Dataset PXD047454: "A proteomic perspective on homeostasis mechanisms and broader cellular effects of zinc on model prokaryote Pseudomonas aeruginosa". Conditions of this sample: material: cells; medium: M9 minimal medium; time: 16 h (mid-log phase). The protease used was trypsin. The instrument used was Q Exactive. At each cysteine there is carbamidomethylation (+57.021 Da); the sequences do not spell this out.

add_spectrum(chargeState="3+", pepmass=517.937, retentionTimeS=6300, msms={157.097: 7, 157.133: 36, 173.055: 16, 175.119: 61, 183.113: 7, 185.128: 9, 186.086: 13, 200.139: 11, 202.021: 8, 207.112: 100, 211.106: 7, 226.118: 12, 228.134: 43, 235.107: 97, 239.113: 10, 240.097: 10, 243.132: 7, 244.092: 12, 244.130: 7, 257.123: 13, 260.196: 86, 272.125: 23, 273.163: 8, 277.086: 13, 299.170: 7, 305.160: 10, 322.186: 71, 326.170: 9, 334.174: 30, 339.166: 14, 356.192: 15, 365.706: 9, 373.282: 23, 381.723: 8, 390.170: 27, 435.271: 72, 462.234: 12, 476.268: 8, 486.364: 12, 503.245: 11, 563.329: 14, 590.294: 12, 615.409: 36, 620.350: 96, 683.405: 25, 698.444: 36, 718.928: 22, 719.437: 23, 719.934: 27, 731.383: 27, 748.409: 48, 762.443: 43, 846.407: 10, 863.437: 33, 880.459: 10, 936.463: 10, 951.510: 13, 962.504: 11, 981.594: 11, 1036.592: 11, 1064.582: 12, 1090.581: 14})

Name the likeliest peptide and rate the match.
AYVQQVDQGQIFR
Assignment confidence: 99%
Could also be: -

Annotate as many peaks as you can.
[(175.119, "y1+"), (322.186, "y2+"), (435.271, "y3+"), (563.329, "y4+"), (620.350, "y5+"), (748.409, "y6+"), (863.437, "y7+"), (962.504, "y8+"), (235.107, "b2+"), (334.174, "b3+"), (462.234, "b4+"), (590.294, "b5+"), (305.160, "y2-NH3+"), (731.383, "y6-NH3+"), (846.407, "y7-NH3+"), (207.112, "a2+"), (186.086, "internal QG"), (200.139, "internal VQ-CO"), (228.134, "internal VQ"), (244.092, "internal DQ"), (257.123, "internal QQ"), (299.170, "internal GQI"), (356.192, "internal VQQ")]
Probably mixed in: DGVM[Oxidation]ELIIK (2+, m/z 517.28): b2+ 173.055, y2+ 260.196, b3+ 272.125, y3+ 373.282, y4+ 486.364, y5+ 615.409, y6+ 762.443